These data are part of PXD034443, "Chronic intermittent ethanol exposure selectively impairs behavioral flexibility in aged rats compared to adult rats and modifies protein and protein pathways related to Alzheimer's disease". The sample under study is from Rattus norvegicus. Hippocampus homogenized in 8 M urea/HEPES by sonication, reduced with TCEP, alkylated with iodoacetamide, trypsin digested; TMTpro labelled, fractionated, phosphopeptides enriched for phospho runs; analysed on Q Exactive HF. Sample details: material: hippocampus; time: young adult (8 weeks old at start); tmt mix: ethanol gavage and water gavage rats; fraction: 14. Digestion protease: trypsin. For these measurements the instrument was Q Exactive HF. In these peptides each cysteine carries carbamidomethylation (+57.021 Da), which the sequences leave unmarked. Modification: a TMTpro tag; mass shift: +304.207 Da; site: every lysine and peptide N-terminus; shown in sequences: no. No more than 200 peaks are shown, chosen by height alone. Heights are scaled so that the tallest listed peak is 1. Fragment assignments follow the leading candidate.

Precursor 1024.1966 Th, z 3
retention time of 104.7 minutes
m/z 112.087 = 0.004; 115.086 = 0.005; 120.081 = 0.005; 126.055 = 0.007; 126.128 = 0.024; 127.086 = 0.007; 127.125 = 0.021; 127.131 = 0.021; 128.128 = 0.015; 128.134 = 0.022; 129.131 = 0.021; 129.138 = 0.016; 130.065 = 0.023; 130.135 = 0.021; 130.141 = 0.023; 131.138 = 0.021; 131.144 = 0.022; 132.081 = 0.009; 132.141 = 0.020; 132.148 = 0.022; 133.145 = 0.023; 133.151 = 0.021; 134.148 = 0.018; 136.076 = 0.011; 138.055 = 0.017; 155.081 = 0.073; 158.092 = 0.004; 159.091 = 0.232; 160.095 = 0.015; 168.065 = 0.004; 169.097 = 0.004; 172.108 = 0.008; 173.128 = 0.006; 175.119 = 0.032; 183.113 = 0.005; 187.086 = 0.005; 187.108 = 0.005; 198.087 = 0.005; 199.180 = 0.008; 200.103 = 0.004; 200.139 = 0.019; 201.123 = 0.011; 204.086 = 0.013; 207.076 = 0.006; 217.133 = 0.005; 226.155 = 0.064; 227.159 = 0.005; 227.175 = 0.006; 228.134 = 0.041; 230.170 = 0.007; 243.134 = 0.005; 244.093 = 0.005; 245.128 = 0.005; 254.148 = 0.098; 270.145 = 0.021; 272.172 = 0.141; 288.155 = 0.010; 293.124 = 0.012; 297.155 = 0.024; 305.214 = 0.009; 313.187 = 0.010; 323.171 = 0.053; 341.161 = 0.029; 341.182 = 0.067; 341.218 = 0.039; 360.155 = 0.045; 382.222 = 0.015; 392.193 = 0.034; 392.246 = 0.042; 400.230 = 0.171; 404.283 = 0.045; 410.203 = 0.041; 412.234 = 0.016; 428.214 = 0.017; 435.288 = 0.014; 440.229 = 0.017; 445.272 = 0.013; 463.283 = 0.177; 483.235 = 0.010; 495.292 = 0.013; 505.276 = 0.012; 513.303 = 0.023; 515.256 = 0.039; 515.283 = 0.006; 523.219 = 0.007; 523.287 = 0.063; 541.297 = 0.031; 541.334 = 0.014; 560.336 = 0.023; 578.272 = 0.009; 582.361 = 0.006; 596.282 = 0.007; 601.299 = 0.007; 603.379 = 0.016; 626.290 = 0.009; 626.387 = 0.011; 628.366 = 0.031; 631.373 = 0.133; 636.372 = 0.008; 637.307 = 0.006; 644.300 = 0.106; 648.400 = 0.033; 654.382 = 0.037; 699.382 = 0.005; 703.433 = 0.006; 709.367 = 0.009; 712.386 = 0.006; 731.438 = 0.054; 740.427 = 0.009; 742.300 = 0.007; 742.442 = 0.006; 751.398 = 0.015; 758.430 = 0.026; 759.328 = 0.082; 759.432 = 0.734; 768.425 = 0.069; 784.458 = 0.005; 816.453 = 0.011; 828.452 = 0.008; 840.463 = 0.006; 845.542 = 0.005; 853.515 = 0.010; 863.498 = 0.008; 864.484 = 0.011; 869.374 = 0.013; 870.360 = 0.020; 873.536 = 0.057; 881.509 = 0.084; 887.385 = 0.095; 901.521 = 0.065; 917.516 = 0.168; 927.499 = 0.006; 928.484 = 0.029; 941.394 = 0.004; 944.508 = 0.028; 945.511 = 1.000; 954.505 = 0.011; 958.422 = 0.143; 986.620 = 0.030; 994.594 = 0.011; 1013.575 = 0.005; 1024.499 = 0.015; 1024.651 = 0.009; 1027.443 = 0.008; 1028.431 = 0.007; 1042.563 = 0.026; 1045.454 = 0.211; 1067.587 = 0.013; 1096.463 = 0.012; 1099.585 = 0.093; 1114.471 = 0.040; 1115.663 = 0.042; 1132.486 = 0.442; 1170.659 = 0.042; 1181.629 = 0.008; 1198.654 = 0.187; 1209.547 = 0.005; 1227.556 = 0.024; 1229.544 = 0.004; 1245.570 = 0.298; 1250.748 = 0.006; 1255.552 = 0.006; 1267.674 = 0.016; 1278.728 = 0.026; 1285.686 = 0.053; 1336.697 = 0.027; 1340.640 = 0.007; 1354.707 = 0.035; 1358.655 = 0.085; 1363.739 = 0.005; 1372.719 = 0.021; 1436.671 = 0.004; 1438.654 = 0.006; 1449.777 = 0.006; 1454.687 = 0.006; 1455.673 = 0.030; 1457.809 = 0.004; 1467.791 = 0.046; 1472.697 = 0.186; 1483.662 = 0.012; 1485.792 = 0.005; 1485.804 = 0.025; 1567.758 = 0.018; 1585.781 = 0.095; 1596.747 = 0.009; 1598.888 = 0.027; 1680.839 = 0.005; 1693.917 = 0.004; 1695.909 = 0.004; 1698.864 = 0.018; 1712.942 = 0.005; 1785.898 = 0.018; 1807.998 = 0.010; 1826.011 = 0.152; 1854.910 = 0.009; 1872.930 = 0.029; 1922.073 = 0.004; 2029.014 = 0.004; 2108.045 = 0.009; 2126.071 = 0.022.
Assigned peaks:
- 945.511: b6
- 759.432: b5
- 1132.486: y10
- 1245.570: y11
- 159.091: imm W
- 1045.454: y9
- 1198.654: b9
- 1472.697: y13
- 463.283: b2
- 400.230: y3
- 917.516: a6
- 1826.011: b15
- 958.422: y8
- 272.172: y2
- 631.373: b4
- 644.300: y5
- 254.148: PGV internal
- 1585.781: y14
- 887.385: y7
- 1099.585: b8
- 1358.655: y12
- 759.328: y6
- 155.081: PG internal
- 341.182: PGVS internal
- 731.438: a5
- 1285.686: b10
- 1467.791: b12-H2O
- 392.246: b1
- 1170.659: a9
- 228.134: IN internal
- 1114.471: y10-H2O
- 341.218: LIN internal
- 515.256: y4
- 1354.707: b11-H2O
- 175.119: y1
- 541.297: PGVSSL internal
- 1455.673: y13-NH3
- 1872.930: y17
- 341.161: WPG internal
- 928.484: b6-NH3
- 1598.888: b13
- 1042.563: b7
- 1485.804: b12
- 126.128: reporter ion
- 297.155: PAQ internal
- 1227.556: y11-H2O
- 133.145: reporter ion
- 560.336: b3
- 130.141: reporter ion
- 128.134: reporter ion
- 2126.071: y20
- 132.148: reporter ion
- 131.144: reporter ion
- 127.131: reporter ion
- 270.145: SSL-H2O internal
- 133.151: reporter ion
- 1372.719: b11
- 129.131: reporter ion
- 130.135: reporter ion
- 127.125: reporter ion
- 131.138: reporter ion
- 870.360: y7-NH3
- 132.141: reporter ion
- 200.139: IN-CO internal
- 1698.864: y15
- 1785.898: y16
- 1567.758: y14-H2O
- 134.148: reporter ion
- 428.214: PGVSS internal
- 440.229: WPGV internal
- 1267.674: b10-H2O
- 603.379: a4
- 129.138: reporter ion
- 382.222: y3-H2O
- 160.095: imm W M+1
- 128.128: reporter ion
- 435.288: a2
- 445.272: b2-H2O
- 869.374: y7-H2O
- 201.123: SL internal
- 483.235: PAQW internal
- 288.155: SSL internal
- 1807.998: b15-H2O
- 626.290: y5-H2O
- 305.214: whole tag
- 1854.910: y17-H2O
- 2108.045: y20-H2O
- 199.180: LI-CO internal
- 172.108: AQ-CO internal
- 1181.629: b9-NH3
- 1027.443: y9-H2O
- 127.086: PG-CO internal
- 1028.431: y9-NH3
- 1340.640: y12-H2O
- 742.300: y6-NH3
- 173.128: SL-CO internal
- 1454.687: y13-H2O
- 637.307: PAQWPG internal
- 227.175: LI internal
- 927.499: b6-H2O
- 244.093: QD internal
- 1712.942: b14
- 187.108: VS internal
- 183.113: SL-H2O internal
- 158.092: y1-NH3
- 200.103: AQ internal
- 941.394: y8-NH3
- 2029.014: y19
- 112.087: imm R-NH3
- 1695.909: b14-NH3
- 1457.809: a12
- 1922.073: b16-NH3
- 169.097: AP internal
Sequences that fit:
1) SAPAQWPGVSSLINLLSSAQDEDQPR - very strong, 99%
Modified residues: only the fixed ones
Theoretical neutral mass: 3069.5692 Da
Intensity explained: 82%
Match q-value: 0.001
From protein: Dmx-like 2 (Dmxl2, F1M3W5)
Measured neutral mass: 3069.568 Da
Order not shown by the fragments: none